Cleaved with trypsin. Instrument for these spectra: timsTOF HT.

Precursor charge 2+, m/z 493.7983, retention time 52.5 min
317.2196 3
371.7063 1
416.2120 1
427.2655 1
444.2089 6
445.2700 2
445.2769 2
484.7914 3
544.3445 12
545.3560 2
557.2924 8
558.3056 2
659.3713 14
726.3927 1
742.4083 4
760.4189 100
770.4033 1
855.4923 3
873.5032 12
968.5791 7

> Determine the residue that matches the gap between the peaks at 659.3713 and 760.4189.
A residue mass of 101.0477, that of threonine (T), matches the observed gap of 101.0476.

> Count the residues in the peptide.
9 residues in total.

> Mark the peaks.
317.22,y3
445.28,y4
544.34,y5
659.37,y6
760.42,y7
873.50,y8
427.27,y4-H2O
742.41,y7-H2O
371.71,y7-H2O^2
855.49,y8-H2O
484.79,p-H2O^2
444.21,int. TDVQ

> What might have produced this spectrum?
LITDVQIGK
Certainty: 99%

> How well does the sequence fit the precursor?
Theory gives m/z 493.7977; the error is then +1.3 ppm.

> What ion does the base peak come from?
The signal at m/z 760.4189 corresponds to y7, namely the last 7 residues (TDVQIGK), charge 1+.